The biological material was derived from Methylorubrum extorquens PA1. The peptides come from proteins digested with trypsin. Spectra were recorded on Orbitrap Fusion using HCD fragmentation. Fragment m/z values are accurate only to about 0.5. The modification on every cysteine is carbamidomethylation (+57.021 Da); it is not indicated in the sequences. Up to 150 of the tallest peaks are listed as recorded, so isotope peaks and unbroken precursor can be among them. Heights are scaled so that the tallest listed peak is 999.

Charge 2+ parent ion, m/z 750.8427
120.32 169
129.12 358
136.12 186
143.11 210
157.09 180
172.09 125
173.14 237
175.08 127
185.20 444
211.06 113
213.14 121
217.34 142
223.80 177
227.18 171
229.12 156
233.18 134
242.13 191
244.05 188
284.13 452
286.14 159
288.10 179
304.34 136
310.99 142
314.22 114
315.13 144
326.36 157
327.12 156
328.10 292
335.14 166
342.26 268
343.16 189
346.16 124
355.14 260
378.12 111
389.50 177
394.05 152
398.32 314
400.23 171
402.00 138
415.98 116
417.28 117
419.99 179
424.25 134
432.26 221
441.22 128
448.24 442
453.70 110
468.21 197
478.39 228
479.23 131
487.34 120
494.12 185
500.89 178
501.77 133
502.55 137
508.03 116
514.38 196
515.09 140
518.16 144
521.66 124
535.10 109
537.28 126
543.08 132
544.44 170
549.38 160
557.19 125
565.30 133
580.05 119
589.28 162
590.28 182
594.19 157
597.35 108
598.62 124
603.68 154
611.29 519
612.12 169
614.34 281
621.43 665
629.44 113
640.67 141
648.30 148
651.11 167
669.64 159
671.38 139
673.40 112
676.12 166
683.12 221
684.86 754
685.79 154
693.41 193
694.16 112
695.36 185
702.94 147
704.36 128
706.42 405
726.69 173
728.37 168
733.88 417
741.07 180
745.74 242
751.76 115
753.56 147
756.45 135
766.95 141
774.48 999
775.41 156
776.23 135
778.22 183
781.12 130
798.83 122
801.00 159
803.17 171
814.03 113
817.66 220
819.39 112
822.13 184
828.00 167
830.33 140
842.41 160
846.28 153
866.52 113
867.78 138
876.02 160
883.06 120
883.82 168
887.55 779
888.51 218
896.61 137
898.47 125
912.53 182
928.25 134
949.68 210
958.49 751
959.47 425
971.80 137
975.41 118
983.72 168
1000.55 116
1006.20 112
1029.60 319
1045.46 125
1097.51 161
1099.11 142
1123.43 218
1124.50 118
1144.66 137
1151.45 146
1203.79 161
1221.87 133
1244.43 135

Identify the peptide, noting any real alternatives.
#1 GSDPDAALYYLCR (prob. 99%)

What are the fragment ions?
136.12 -> immonium Y; 242.13 -> b3-H2O; 335.14 -> y2; 448.24 -> y3; 611.29 -> y4; 612.12 -> y4 13C; 614.34 -> b7; 621.43 -> y10++; 756.45 -> y5-H2O; 774.48 -> y5; 775.41 -> y5 13C; 887.55 -> y6; 888.51 -> y6 13C; 958.49 -> y7; 959.47 -> y7 13C; 1029.60 -> y8; 1144.66 -> y9

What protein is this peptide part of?
Replication-associated recombination protein A (rarA, A0A2N9AH29), residues 266 to 278; the same sequence is also encoded elsewhere (other genes: 1).